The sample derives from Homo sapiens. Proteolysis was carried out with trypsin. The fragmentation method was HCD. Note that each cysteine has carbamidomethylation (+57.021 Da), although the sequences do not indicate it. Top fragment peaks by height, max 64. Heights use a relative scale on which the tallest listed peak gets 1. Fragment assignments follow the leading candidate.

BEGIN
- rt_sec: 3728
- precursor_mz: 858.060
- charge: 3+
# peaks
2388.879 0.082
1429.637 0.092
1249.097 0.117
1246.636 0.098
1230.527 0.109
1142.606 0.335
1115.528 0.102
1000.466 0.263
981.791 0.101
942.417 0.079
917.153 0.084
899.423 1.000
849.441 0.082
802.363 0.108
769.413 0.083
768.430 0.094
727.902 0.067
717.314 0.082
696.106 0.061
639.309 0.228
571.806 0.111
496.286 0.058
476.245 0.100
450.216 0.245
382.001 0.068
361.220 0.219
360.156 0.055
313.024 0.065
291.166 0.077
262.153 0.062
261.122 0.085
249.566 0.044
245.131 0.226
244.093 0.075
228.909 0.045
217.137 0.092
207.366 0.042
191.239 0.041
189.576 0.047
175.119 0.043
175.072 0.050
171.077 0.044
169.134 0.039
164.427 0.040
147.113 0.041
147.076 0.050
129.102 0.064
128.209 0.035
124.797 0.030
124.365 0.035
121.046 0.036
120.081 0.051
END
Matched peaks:
899.423: y7
1000.466: y8
450.216: y7^2
639.309: y5
245.131: int(ML)
361.220: y3
802.363: y6
476.245: y4
1429.637: y12
217.137: int(ML-CO)
261.122: int(PY)
717.314: b6
244.093: int(EN)
262.153: y2
360.156: int(IDM)
175.119: y1
Matches:
#1 EDIDMLQNALAENDTPYYDVSR (very likely)
Calculated monoisotopic mass: 2571.1435 Da; Matched intensity: 53%; Cleavages seen: 10 of 21; Protein: VIP peptides (VIP, P01282); Species: Homo sapiens; Residues whose order the peaks leave open: E1-L6, Q7-L10, A11-D14